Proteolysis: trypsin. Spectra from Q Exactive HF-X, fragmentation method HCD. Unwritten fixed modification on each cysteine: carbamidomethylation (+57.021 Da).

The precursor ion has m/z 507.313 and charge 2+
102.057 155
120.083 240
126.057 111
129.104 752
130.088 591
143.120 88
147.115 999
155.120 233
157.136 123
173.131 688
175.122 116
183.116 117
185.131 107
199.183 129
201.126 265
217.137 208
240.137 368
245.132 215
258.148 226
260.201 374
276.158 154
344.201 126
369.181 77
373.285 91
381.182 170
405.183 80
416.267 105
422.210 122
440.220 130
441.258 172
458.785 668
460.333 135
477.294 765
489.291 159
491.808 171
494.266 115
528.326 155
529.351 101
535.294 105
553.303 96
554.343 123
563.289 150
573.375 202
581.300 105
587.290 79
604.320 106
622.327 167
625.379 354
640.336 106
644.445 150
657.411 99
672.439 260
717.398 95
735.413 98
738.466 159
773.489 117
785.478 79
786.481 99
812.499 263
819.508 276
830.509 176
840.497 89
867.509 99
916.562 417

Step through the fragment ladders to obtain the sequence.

The precursor, m/z 507.313 with charge state 2+, has neutral mass 1012.611 Da.

The y ions, taken from the C-terminus, build up from water plus a proton (19.018):
y1 147.115: +128.097 = K
y2 276.158: +129.043 = E
y 672.439: +396.281 = residues left unassigned
y 819.508: +147.069 = F
y 916.562: +97.054 = P
From the last y ion up to MH+: 97.06 = P

The b-ion series, read from the N-terminus, with a start of 1.007 (one proton):
b 441.258: +440.251 = residues left unassigned
b 554.343: +113.085 = L/I
b 625.379: +71.036 = A
b 738.466: +113.087 = L/I
b 867.509: +129.043 = E
Gap between the last b ion and the whole peptide (MH+, less water): 128.10 = K

From b 441.258, y 672.439 and the neutral mass: 99.07 = V

Matched peptide: PPFVIAIEK. Calculated mass: 1012.596 Da. The masses do not tell L from I, so that choice is not read from the ladders.

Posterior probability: 99%
Peak labels: y1 147.115, y2 276.158, y6 672.439, y7 819.508, y8 916.562, y8^2 458.785, b4 441.258, b5 554.343, b6 625.379, b7 738.466, b8 867.509, y1-18 129.104, y1-17 130.088, y2-18 258.148, internal PFV 344.201, internal PFVIA 528.326, imm. E 102.057, imm. F 120.083